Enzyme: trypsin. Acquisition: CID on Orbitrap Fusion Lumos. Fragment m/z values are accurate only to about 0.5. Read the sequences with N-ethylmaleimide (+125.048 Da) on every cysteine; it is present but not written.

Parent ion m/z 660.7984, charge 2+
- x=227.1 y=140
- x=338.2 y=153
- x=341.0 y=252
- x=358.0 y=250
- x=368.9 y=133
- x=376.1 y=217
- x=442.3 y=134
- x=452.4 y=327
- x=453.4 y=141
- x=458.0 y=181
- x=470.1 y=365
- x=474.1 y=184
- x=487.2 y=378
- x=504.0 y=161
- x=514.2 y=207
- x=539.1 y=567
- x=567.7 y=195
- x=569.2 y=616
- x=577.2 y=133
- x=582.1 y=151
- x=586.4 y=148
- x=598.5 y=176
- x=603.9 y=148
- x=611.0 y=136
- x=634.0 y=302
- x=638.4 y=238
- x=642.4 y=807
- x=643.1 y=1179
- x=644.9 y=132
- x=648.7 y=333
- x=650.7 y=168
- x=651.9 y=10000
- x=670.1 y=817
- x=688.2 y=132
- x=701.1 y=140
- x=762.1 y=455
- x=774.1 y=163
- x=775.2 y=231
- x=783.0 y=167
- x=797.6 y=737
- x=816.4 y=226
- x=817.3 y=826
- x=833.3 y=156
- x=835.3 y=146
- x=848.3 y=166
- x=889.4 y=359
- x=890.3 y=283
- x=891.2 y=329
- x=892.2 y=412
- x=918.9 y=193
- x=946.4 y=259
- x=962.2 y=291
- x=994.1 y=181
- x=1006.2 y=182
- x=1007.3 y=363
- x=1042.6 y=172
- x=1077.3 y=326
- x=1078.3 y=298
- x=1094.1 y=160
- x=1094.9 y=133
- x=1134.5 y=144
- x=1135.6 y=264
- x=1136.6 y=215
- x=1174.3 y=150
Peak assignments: y3+ +HGK 341.0, y4+ +E 470.1, y5+ +V 569.2, y6+ +T 670.1, y7+ +F 817.3, y8+ +E 946.4, y9+ +M 1077.3, y9++ 539.1, b3-NH3+ 358.0, b4-NH3+ 487.2, b5-NH3+ 634.0, b8-H2O+ 962.2, precursor-H2O++ 651.9
Proposed peptide: QDMEFTVEHGK
Confidence: 0.99
Mods: none
Calculated monoisotopic mass: 1319.5816 Da
Precursor mass error: +0.5 ppm
Cleavages seen: 7 of 10
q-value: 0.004
Observed mass: 1319.582 Da
Specificity: one end was not made by the enzyme
Order not fixed by the main ion series: Q1-D2, H9-K11